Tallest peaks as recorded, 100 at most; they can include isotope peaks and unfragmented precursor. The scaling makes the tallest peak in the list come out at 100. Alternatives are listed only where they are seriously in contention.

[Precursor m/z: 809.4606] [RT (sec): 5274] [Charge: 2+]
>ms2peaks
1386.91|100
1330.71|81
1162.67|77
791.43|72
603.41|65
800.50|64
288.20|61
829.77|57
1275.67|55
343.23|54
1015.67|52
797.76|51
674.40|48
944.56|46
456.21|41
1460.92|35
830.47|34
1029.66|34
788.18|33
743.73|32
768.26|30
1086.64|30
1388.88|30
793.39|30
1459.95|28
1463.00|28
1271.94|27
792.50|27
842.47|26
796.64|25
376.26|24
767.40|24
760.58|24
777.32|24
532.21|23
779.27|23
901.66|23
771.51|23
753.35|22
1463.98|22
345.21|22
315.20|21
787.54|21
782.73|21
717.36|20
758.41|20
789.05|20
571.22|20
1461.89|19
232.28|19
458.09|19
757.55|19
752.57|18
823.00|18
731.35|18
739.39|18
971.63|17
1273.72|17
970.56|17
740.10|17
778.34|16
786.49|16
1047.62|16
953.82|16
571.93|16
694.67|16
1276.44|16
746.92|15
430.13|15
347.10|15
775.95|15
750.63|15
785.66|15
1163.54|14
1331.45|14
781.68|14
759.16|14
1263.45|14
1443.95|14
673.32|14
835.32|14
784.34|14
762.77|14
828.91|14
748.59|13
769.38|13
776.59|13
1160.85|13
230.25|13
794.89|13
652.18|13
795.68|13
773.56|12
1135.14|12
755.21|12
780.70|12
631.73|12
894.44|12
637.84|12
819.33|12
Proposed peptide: [TMT6plex]-LIFAGK[Acetyl]QLEDGR (confident, 99%)
Formula: C70[13C]4H121N18[15N]O21; Mass error: -1.4 ppm; Matched intensity: 32%; Bonds covered: 10 of 11; Order not shown by the fragments: L8-E9
Annotation: y(2) (232.28), a(1) (315.20), b(1) (343.23), y(3) (347.10), b(2) (456.21), b(3) (603.41), b(4) (674.40), y(6) (717.36), b(5) (731.35), p-H2O^2 (800.50), b(6) (901.66), y(8) (944.56), y(9) (1015.67), b(7) (1029.66), y(10) (1162.67), y(10)+i (1163.54), b(9) (1271.94), y(11) (1275.67), b(10) (1386.91), b(11) (1443.95)

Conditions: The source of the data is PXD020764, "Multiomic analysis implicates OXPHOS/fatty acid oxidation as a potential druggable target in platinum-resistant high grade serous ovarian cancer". The biological source of the sample is Homo sapiens. Protein cleavage by trypsin. Peptides were fragmented with CID and the spectra were recorded on Orbitrap Fusion. MS2 resolution: low (0.5 m/z tolerance).